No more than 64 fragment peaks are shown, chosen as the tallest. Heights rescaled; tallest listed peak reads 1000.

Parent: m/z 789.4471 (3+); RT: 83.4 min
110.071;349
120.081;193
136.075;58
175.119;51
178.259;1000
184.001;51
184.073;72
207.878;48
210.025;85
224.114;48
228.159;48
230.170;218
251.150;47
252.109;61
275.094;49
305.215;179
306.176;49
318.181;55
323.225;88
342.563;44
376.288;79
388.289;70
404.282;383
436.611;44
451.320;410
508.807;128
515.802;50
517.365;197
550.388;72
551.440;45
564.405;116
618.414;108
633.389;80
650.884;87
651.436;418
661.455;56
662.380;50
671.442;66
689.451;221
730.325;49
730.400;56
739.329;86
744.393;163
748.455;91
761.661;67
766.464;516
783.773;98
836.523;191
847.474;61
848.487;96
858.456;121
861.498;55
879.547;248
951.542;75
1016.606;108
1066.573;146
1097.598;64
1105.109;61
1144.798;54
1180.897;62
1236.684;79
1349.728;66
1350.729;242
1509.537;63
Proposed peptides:
1. [TMTpro]-VITAFN[Deamidated]DGLNHLDSLK[TMTpro] - 99%
Modifications: a TMTpro tag on the N-terminus, deamidation on N6 and a TMTpro tag on K16; Theoretical neutral mass: 2365.3139 Da; Precursor mass error: +2.4 ppm; Intensity explained: 62%; Bonds covered: 14 of 15; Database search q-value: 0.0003
What each peak is: imm(H) at 110.07 | imm(F) at 120.08 | internal NH-CO at 224.11 | internal HL at 251.15 | internal NH at 252.11 | tag ion at 305.22 | a1+ at 376.29 | b1+ at 404.28 | y1+ at 451.32 | y6++ at 508.81 | b2+ at 517.37 | y2+ at 564.41 | b3+ at 618.41 | y9++ at 650.88 | y3+ at 651.44 | a4+ at 661.46 | b4-H2O+ at 671.44 | b4+ at 689.45 | b11++ at 744.39 | y4-H2O+ at 748.46 | y4+ at 766.46 | parent-NH3+++ at 783.77 | b5+ at 836.52 | b13++ at 858.46 | y5+ at 879.55 | b6+ at 951.54 | y6+ at 1016.61 | b7+ at 1066.57 | b9+ at 1236.68 | b10+ at 1350.73

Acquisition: The material is from Mus musculus. Sample details: material: heart. Digestion protease: trypsin. Tandem mass spectra were obtained on Orbitrap Fusion Lumos by means of HCD fragmentation.